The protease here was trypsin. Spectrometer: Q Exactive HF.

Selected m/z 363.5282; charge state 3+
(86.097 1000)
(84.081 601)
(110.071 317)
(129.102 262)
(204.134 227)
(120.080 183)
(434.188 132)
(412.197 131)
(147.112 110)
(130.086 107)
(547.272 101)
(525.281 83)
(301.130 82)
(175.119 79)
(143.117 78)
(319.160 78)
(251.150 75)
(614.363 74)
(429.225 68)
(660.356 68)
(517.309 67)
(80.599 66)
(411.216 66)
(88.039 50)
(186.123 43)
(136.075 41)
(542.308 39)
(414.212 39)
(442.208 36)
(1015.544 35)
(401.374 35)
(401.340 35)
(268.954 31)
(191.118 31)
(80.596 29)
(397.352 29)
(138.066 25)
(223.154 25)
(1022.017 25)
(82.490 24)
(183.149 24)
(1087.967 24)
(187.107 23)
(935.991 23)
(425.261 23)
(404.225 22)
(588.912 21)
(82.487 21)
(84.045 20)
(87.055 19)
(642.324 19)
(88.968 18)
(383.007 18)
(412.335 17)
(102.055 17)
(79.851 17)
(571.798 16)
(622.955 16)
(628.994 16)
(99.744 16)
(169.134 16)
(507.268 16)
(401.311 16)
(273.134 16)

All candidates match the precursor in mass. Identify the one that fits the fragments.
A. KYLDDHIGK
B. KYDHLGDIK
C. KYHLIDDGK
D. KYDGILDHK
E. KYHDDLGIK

C = KYHLIDDGK. Matched b and y ions: 2 for A, 1 for B, 8 for C, 1 for D and 3 for E.

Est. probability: 99%
Fragment ions:
147.112	y1+
204.134	y2+
319.160	y3+
434.188	y4+
547.272	y5+
660.356	y6+
429.225	b3+
542.308	b4+
129.102	y1-H2O+
130.086	y1-NH3+
186.123	y2-H2O+
187.107	y2-NH3+
411.216	b3-H2O+
412.197	b3-NH3+
525.281	b4-NH3+
223.154	internal-HL-CO
251.150	internal-HL
273.134	internal-YH-CO
301.130	internal-YH
414.212	internal-YHL
84.081	immonium K-NH3
86.097	immonium L/I
88.039	immonium D
110.071	immonium H
136.075	immonium Y